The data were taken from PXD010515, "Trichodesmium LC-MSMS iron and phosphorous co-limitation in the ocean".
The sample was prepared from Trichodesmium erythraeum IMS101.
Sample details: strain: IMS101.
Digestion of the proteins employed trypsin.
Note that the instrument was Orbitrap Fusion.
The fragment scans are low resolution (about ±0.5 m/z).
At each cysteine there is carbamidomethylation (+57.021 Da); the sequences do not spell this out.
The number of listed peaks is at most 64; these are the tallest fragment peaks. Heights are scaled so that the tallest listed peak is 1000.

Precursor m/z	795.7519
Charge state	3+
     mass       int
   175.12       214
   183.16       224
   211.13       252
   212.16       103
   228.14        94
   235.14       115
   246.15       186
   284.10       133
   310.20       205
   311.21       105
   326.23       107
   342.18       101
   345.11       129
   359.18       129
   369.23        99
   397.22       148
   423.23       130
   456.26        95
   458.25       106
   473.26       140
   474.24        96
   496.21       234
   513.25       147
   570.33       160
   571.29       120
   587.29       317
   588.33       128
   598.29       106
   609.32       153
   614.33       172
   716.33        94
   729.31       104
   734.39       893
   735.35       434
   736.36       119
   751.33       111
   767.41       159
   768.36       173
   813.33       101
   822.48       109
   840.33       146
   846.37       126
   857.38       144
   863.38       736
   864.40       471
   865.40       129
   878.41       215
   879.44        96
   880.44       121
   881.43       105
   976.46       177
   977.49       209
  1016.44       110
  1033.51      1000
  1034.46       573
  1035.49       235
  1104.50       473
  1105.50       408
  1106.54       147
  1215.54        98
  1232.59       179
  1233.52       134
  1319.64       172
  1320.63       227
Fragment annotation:
1033.51 → y9
734.39 → y6
863.38 → y7
1034.46 → y9 iso1
1104.50 → y10
864.40 → y7 iso1
735.35 → y6 iso1
1105.50 → y10 iso1
587.29 → y5
496.21 → b5
175.12 → y1
246.15 → y2
1232.59 → y11
976.46 → y8
1319.64 → y12
609.32 → b6
397.22 → b4
473.26 → y4
1233.52 → y11 iso1
284.10 → b3
359.18 → y3
588.33 → y5 iso1
846.37 → y7-NH3
1016.44 → y9-NH3
342.18 → y3-NH3
369.23 → a4
1215.54 → y11-NH3
456.26 → y4-NH3
228.14 → y2-H2O
716.33 → y6-H2O
Possible peptides:
#1 GEPLVLTENLSQAGLEFNNIAR - confident, 99%
Mods: none
Chemical formula: C104H169N29O35
Calculated monoisotopic mass: 2384.2336 Da
Mass error: +0.1 ppm
Source protein: Septum site-determining protein MinD (Tery_3383, Q10Z40)
Protein positions: 215-236
Protein's organism: Trichodesmium erythraeum
Observed mass: 2384.234 Da